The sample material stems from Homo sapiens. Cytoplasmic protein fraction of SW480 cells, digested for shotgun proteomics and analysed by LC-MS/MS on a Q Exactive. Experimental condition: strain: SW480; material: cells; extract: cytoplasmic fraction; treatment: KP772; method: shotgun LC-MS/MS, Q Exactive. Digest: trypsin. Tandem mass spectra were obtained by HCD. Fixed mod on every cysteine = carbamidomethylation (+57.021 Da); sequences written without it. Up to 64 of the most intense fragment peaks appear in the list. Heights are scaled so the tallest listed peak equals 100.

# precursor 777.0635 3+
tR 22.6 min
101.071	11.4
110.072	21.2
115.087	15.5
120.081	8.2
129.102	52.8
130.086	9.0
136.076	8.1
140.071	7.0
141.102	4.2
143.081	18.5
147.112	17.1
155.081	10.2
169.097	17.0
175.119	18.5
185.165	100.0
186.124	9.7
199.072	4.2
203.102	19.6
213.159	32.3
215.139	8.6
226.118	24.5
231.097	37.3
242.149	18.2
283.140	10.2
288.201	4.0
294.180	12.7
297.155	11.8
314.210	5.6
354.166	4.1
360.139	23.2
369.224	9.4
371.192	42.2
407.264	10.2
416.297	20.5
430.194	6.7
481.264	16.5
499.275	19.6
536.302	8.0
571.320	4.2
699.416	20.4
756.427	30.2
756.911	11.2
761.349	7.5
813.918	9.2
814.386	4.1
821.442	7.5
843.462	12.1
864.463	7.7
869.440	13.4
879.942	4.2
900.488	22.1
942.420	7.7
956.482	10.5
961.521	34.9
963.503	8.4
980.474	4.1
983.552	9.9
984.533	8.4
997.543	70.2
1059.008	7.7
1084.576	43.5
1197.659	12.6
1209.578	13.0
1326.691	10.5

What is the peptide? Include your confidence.
VITEEMN[+0.9840]GKEISPGSGPGEIRK 0.99

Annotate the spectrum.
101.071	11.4 [unassigned]
110.072	21.2 [unassigned]
115.087	15.5 [unassigned]
120.081	8.2 [unassigned]
129.102	52.8 [y1-H2O]
130.086	9.0 [y1-NH3]
136.076	8.1 [unassigned]
140.071	7.0 [unassigned]
141.102	4.2 [unassigned]
143.081	18.5 [unassigned]
147.112	17.1 [y1]
155.081	10.2 [int. PG]
169.097	17.0 [unassigned]
175.119	18.5 [unassigned]
185.165	100.0 [a2]
186.124	9.7 [int. GK]
199.072	4.2 [unassigned]
203.102	19.6 [int. TE-CO]
213.159	32.3 [b2]
215.139	8.6 [int. IT]
226.118	24.5 [unassigned]
231.097	37.3 [int. TE]
242.149	18.2 [unassigned]
283.140	10.2 [unassigned]
288.201	4.0 [unassigned]
294.180	12.7 [unassigned]
297.155	11.8 [unassigned]
314.210	5.6 [b3]
354.166	4.1 [unassigned]
360.139	23.2 [int. TEE]
369.224	9.4 [unassigned]
371.192	42.2 [unassigned]
407.264	10.2 [unassigned]
416.297	20.5 [y3]
430.194	6.7 [int. N[+0.9840]GKE]
481.264	16.5 [unassigned]
499.275	19.6 [y10^2]
536.302	8.0 [unassigned]
571.320	4.2 [unassigned]
699.416	20.4 [y6]
756.427	30.2 [y7]
756.911	11.2 [unassigned]
761.349	7.5 [unassigned]
813.918	9.2 [y16^2]
814.386	4.1 [unassigned]
821.442	7.5 [unassigned]
843.462	12.1 [y8]
864.463	7.7 [unassigned]
869.440	13.4 [unassigned]
879.942	4.2 [unassigned]
900.488	22.1 [y9]
942.420	7.7 [unassigned]
956.482	10.5 [unassigned]
961.521	34.9 [unassigned]
963.503	8.4 [unassigned]
980.474	4.1 [unassigned]
983.552	9.9 [unassigned]
984.533	8.4 [unassigned]
997.543	70.2 [y10]
1059.008	7.7 [y20^2]
1084.576	43.5 [y11]
1197.659	12.6 [y12]
1209.578	13.0 [unassigned]
1326.691	10.5 [y13]

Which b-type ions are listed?
b2 and b3.

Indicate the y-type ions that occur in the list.
y1, y3, y6, y7, y8, y9, y10, y11, y12, y13, y16 and y20.